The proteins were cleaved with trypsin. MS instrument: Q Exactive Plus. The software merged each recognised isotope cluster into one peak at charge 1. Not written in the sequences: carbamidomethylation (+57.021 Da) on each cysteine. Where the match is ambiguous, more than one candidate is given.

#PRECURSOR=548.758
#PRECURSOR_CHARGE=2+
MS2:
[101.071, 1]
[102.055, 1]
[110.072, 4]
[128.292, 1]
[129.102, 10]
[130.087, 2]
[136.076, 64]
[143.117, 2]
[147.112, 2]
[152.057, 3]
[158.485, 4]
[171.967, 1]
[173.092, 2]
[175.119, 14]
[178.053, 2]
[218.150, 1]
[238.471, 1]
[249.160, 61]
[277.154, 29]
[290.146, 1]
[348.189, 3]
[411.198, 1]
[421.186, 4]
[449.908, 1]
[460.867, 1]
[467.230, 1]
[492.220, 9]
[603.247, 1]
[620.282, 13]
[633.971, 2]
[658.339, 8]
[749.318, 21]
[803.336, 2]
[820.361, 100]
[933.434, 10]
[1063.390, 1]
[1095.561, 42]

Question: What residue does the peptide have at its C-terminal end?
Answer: R = arginine.

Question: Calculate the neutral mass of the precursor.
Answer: 1095.501 Da; that is (m/z − 1.00728) times 2.

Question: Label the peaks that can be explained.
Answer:
| m/z | ion |
|---|---|
| 175.119 | y1 |
| 290.146 | y2 |
| 421.186 | y3 |
| 492.220 | y4 |
| 620.282 | y5 |
| 749.318 | y6 |
| 820.361 | y7 |
| 467.230 | y8^2+ |
| 277.154 | b2 |
| 348.189 | b3 |
| 803.336 | y7-NH3 |
| 249.160 | a2 |
| 101.071 | imm(Q) |
| 102.055 | imm(E) |
| 136.076 | imm(Y) |

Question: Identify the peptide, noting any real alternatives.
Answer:
1) YLAEQAMDR (99%)